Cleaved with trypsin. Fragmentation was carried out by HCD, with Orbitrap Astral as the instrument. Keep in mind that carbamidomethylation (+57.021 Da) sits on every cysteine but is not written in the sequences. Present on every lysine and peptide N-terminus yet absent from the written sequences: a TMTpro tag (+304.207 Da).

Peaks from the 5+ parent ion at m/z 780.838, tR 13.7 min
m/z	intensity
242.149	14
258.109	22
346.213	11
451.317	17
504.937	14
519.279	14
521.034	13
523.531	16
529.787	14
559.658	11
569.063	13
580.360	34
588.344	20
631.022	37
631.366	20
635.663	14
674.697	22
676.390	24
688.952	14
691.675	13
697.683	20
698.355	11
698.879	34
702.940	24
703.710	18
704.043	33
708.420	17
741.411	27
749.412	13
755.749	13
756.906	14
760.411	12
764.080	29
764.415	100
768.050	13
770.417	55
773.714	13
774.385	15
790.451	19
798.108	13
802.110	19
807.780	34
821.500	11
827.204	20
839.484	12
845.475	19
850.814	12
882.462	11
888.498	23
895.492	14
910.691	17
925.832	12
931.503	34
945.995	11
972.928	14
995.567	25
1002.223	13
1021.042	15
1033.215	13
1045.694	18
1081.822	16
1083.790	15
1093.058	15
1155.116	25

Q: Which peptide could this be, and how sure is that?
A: RLESNKPAGDVDMSLSLLQEISSLQEK
Probability correct: 0.99
Next best: nothing close

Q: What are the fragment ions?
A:
| m/z | ion |
|---|---|
| 451.317 | y1 |
| 559.658 | b10^3+ |
| 580.360 | y2 |
| 631.022 | b12^3+ |
| 674.697 | b13^3+ |
| 703.710 | b14^3+ |
| 704.043 | b14^3+ iso1 |
| 708.420 | y3 |
| 741.411 | b15^3+ |
| 770.417 | b16^3+ |
| 821.500 | y4 |
| 888.498 | b19^3+ |
| 931.503 | b20^3+ |
| 995.567 | y6 |
| 1155.116 | b16^2+ |